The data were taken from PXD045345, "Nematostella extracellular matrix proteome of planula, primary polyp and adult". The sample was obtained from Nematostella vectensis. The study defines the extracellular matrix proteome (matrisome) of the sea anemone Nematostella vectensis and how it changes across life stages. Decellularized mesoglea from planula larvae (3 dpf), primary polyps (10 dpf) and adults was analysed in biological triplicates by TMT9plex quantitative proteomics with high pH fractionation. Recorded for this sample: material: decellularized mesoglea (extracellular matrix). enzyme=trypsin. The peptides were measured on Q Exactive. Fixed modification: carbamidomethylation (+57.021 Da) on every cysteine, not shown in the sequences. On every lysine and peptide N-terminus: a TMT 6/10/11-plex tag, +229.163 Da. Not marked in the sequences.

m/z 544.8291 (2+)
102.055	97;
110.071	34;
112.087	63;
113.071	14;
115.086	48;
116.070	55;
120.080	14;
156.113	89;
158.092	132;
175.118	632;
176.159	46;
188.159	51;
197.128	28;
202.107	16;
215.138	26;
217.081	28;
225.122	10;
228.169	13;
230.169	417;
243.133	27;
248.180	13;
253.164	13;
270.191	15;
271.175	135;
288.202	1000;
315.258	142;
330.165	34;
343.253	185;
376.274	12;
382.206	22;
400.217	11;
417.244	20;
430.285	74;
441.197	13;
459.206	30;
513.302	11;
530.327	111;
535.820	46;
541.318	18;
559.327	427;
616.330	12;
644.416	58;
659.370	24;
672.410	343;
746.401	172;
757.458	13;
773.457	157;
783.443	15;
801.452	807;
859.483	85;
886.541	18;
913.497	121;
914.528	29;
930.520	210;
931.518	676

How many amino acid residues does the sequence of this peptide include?
Residues: 7.

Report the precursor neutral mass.
1087.644 Da, i.e. (m/z − 1.00728) × 2.

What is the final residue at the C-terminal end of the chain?
R (arginine).

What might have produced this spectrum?
ISELEIR
Conf.: secure

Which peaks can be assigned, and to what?
y1+ 175.118; y2+ 288.202; y3+ 417.244; y4+ 530.327; y5+ 659.370; y6+ 746.401; b1+ 343.253; b2+ 430.285; b3+ 559.327; b4+ 672.410; b5+ 801.452; b6+ 914.528; y1-NH3+ 158.092; y2-H2O+ 270.191; y2-NH3+ 271.175; y3-NH3+ 400.217; y4-NH3+ 513.302; b3-H2O+ 541.318; b5-H2O+ 783.443; a1+ 315.258; a4+ 644.416; a5+ 773.457; a6+ 886.541; prec-H2O++ 535.820; internal-EL-CO 215.138; internal-SE 217.081; internal-EL-H2O 225.122; internal-EL 243.133; internal-SEL 330.165; internal-SELE 459.206; imm(E) 102.055; imm(R-NH3) 112.087; tag ion 230.169